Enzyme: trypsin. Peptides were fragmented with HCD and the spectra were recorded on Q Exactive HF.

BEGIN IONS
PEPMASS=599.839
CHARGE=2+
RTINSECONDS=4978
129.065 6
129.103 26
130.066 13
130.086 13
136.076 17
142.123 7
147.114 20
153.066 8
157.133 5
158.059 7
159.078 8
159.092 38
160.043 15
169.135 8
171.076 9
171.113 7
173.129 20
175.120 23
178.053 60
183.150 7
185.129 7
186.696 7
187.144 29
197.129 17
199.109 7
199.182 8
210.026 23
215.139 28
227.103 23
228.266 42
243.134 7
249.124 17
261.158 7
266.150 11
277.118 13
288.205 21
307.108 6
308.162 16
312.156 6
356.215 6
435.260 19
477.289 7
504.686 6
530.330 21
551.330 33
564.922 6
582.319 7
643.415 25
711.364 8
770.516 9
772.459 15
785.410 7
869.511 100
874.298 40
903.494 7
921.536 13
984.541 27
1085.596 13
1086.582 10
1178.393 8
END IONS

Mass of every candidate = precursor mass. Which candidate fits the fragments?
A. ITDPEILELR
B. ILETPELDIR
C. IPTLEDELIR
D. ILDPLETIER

A
The number of matched b and y ions is 10 for A, 4 for B, 4 for C and 2 for D.

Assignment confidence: 99%
Fragment ions:
mz,ion
175.120,y1+
288.205,y2+
530.330,y4+
643.415,y5+
772.459,y6+
869.511,y7+
435.260,y7++
984.541,y8+
1085.596,y9+
215.139,b2+
197.129,b2-H2O+
312.156,b3-H2O+
187.144,a2+
582.319,PEILE internal